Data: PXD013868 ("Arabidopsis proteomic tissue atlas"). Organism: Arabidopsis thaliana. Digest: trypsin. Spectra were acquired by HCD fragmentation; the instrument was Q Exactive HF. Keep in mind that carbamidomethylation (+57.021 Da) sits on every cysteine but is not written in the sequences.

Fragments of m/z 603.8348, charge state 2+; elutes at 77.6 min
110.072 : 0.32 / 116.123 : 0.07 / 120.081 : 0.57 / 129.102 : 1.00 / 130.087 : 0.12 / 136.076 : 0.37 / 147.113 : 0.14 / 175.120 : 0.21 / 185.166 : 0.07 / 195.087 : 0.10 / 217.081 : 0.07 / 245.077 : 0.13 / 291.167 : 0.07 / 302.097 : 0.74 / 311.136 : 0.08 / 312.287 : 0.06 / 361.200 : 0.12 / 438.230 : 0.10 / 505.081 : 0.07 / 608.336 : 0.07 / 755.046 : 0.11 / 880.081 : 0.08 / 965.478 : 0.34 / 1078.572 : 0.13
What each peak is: {"147.113": "y1 +K", "291.167": "y3 +GS", "438.230": "y4 +F", "608.336": "y6 +GI", "965.478": "y9 +NGW", "1078.572": "y10 +L", "129.102": "y1-H2O", "130.087": "y1-NH3", "120.081": "imm. F"}
Sequence: KLNGWGIFGSK (99%)
Monoisotopic mass: 1205.6557 Da
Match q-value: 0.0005